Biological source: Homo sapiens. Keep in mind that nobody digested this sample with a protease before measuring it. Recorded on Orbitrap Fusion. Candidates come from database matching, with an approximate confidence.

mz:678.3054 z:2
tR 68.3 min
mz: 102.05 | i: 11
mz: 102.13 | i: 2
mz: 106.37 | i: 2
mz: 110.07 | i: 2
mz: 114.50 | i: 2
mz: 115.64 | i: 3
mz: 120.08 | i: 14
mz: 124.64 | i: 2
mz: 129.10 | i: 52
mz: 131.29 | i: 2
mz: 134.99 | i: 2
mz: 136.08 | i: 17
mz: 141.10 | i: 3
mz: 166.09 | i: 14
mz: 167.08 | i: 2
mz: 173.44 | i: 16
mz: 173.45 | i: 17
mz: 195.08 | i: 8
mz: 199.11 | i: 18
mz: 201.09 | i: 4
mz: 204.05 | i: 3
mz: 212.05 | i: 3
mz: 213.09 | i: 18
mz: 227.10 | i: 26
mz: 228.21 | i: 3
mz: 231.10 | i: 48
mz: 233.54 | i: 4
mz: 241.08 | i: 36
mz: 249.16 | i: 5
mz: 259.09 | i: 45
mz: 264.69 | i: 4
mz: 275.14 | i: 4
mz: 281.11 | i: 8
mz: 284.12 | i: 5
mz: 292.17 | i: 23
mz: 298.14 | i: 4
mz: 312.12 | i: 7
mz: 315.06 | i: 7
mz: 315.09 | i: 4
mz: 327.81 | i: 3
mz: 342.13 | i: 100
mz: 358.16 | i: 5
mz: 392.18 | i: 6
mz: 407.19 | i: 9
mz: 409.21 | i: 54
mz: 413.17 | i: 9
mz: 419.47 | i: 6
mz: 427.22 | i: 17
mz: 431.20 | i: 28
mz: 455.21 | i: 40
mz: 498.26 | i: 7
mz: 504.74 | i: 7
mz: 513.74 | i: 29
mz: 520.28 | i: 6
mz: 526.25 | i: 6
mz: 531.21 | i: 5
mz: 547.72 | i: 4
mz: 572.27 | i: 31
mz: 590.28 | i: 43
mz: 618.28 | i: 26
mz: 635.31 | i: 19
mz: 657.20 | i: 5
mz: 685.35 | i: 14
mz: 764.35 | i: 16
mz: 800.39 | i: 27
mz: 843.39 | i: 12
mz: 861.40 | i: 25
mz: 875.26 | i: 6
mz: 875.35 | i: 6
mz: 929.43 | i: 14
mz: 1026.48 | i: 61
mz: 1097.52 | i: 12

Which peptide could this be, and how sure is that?
EEAPEDLYKDF - very high

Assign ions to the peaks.
a1 = 102.05, Imm-F = 120.08, Imm-Y = 136.08, y1 = 166.09, int PE-28 = 199.11, int EA = 201.09, int PE = 227.10, a2 = 231.10, b2-18 = 241.08, b2 = 259.09, y2 = 281.11, int YK = 292.17, int EAP = 298.14, b3-18 = 312.12, int PED = 342.13, int EDL = 358.16, y3-17 = 392.18, int YKD = 407.19, y3 = 409.21, int APED = 413.17, int PEDL = 455.21, y8-18(2+) = 504.74, y8(2+) = 513.74, int DLYK = 520.28, y4 = 572.27, int PEDLY = 618.28, y5 = 685.35, y6 = 800.39, y7 = 929.43, y8 = 1026.48, y9 = 1097.52

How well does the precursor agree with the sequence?
A theoretical m/z of 678.3037 puts the error at +2.5 ppm.

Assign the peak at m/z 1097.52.
The signal at m/z 1097.52 corresponds to y9, namely the last 9 residues (APEDLYKDF), charge 1+.

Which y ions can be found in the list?
y1, y2, y3, y4, y5, y6, y7, y8 and y9.

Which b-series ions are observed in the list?
b2.